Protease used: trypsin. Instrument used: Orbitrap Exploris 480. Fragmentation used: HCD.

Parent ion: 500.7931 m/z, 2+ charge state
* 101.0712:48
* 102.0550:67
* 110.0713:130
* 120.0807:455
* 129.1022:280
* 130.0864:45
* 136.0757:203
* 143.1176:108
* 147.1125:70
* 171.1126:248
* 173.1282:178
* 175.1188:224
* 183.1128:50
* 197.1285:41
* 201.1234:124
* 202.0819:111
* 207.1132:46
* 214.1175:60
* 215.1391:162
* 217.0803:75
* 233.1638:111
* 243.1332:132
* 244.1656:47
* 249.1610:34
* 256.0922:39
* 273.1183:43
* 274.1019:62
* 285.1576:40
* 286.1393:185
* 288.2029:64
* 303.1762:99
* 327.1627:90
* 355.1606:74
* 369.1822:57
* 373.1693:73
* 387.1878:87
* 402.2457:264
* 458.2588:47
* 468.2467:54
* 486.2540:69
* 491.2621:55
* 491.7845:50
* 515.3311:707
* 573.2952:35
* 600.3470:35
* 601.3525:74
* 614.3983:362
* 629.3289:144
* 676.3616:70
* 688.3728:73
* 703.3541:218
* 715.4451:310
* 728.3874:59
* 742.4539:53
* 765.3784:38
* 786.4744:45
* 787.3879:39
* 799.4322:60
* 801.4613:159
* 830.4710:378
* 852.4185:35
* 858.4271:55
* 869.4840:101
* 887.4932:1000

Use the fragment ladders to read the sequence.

The precursor sits at m/z 500.7931 with charge 2+, so the neutral mass is 999.572 Da.

y ions in order from the C-terminus, measured from water plus a proton (19.018):
y1 175.1188: +156.1010 = R
y2 303.1762: +128.0574 = Q
y3 402.2457: +99.0695 = V
y4 515.3311: +113.0854 = L/I
y5 614.3983: +99.0672 = V
y6 715.4451: +101.0468 = T
y7 830.4710: +115.0259 = D
y8 887.4932: +57.0222 = G
Delta (MH+ - last y): 113.09 = L/I

We read the b series from the N-terminus, starting from a proton (1.007):
b2 171.1126: +170.1053 = possibly A + V, or G + L/I
b3 286.1393: +115.0267 = D
b4 387.1878: +101.0485 = T
b5 486.2540: +99.0662 = V

The matching peptide is IGDTVIVQR; 999.571 Da is its calculated mass. Telling L from I takes more than these masses.

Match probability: 99%
Marked peaks: 101.0712 [immonium Q], 143.1176 [a2], 171.1126 [b2], 173.1282 [int(TV-CO)], 175.1188 [y1], 183.1128 [int(TV-H2O)], 201.1234 [int(TV)], 217.0803 [int(DT)], 256.0922 [int(GDT-H2O)], 274.1019 [int(GDT)], 286.1393 [b3], 303.1762 [y2], 373.1693 [int(GDTV)], 387.1878 [b4], 402.2457 [y3], 458.2588 [a5], 468.2467 [b5-H2O], 486.2540 [b5], 491.7845 [prec-H2O 2+], 515.3311 [y4], 614.3983 [y5], 715.4451 [y6], 830.4710 [y7], 869.4840 [y8-H2O], 887.4932 [y8]